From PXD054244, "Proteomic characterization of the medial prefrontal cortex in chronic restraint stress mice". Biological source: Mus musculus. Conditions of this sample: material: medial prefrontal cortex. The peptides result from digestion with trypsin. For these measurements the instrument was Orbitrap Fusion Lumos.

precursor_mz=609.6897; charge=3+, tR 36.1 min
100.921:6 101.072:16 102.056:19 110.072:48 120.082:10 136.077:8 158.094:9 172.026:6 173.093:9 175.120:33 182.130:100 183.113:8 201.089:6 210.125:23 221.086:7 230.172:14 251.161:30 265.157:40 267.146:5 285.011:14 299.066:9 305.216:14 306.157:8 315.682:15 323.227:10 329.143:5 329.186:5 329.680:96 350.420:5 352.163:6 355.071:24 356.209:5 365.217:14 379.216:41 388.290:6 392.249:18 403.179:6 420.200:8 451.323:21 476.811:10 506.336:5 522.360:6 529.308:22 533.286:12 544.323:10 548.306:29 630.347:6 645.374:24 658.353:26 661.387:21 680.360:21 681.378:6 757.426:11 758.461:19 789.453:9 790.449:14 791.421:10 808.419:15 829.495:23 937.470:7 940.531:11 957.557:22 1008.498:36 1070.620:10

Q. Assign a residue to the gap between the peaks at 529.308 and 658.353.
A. Taking the difference yields 129.045, in agreement with glutamate (E), residue mass 129.043.

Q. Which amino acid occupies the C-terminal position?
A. Arginine, R.

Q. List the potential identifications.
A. [TMTpro]-SHEVIQALTAQGIR (confidence 99%)

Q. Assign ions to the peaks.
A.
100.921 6 ?
101.072 16 immonium Q
102.056 19 immonium E
110.072 48 immonium H
120.082 10 ?
136.077 8 ?
158.094 9 y(1)-NH3
172.026 6 ?
173.093 9 internal-TA
175.120 33 y(1)
182.130 100 ?
183.113 8 ?
201.089 6 ?
210.125 23 ?
221.086 7 ?
230.172 14 ?
251.161 30 ?
265.157 40 b(2)++
267.146 5 ?
285.011 14 ?
299.066 9 ?
305.216 14 cleaved tag
306.157 8 ?
315.682 15 ?
323.227 10 ?
329.143 5 ?
329.186 5 ?
329.680 96 b(3)++
350.420 5 ?
352.163 6 ?
355.071 24 ?
356.209 5 ?
365.217 14 ?
379.216 41 b(4)++
388.290 6 ?
392.249 18 b(1)
403.179 6 ?
420.200 8 ?
451.323 21 ?
476.811 10 ?
506.336 5 ?
522.360 6 ?
529.308 22 b(2)
533.286 12 ?
544.323 10 y(5)
548.306 29 ?
630.347 6 ?
645.374 24 y(6)
658.353 26 b(3)
661.387 21 ?
680.360 21 ?
681.378 6 ?
757.426 11 b(4)
758.461 19 y(7)
789.453 9 ?
790.449 14 ?
791.421 10 ?
808.419 15 ?
829.495 23 y(8)
937.470 7 ?
940.531 11 y(9)-NH3
957.557 22 y(9)
1008.498 36 ?
1070.620 10 ?

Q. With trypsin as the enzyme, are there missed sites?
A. No missed sites.

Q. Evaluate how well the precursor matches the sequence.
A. The mass error is +7.5 ppm, as the calculated m/z is 609.6851.